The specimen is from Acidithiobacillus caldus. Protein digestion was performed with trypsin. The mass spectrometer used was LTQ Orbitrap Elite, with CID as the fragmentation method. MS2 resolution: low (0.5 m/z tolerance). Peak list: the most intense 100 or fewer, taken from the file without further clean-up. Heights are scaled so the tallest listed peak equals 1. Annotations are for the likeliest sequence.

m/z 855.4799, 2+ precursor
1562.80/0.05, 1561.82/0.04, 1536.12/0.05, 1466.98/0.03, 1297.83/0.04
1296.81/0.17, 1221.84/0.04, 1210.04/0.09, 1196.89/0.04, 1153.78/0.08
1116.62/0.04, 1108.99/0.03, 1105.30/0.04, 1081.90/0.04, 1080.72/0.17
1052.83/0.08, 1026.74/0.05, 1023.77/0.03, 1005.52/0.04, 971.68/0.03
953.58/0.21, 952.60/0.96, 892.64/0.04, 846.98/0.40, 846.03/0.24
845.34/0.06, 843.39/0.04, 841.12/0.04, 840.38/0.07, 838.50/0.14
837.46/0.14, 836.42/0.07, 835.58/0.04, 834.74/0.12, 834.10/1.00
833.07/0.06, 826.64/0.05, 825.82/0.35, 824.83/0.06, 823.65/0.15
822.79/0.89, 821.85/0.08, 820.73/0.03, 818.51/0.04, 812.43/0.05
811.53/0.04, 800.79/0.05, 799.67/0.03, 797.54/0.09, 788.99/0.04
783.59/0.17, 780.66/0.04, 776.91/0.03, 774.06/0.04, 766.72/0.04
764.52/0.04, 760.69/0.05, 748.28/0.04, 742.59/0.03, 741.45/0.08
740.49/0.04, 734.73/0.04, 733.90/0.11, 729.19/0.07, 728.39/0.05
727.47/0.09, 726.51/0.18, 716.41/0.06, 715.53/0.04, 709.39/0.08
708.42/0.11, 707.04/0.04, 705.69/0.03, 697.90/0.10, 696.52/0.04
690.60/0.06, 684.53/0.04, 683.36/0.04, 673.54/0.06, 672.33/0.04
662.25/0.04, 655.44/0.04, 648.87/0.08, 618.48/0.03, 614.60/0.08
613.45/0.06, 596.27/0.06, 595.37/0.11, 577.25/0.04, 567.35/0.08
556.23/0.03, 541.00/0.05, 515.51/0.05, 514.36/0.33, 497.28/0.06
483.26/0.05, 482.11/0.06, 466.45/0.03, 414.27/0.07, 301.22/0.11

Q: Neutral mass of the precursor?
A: Applying (m/z − 1.00728) × 2 yields 1708.945 Da.

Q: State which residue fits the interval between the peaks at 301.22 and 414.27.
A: Delta = 113.05; match: leucine or isoleucine (L/I) (residue mass 113.08).

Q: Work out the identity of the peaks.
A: 301.22 = b3, 414.27 = b4, 497.28 = y4-NH3, 514.36 = y4, 515.51 = y4 iso1, 595.37 = y5-H2O, 613.45 = y5, 708.42 = y6-H2O, 726.51 = y6, 727.47 = y6 iso1, 733.90 = y13²⁺, 740.49 = b7-H2O, 741.45 = b7-NH3, 742.59 = b7-NH3 iso1, 783.59 = y14²⁺, 837.46 = b8-H2O or y7-H2O, 952.60 = y8, 953.58 = y8 iso1, 1080.72 = y9, 1081.90 = y9 iso1, 1296.81 = y11, 1297.83 = y11 iso1, 1466.98 = y13

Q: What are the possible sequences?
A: {"[+43.0058]-TVGISEKPELVPLER": 0.90}

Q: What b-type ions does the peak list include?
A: b3 and b4.

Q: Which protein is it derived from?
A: Formate dehydrogenase (BAE27_13705, A0A1E7YJQ5), residues 416 to 430.

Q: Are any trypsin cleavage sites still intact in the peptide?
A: The peptide contains none.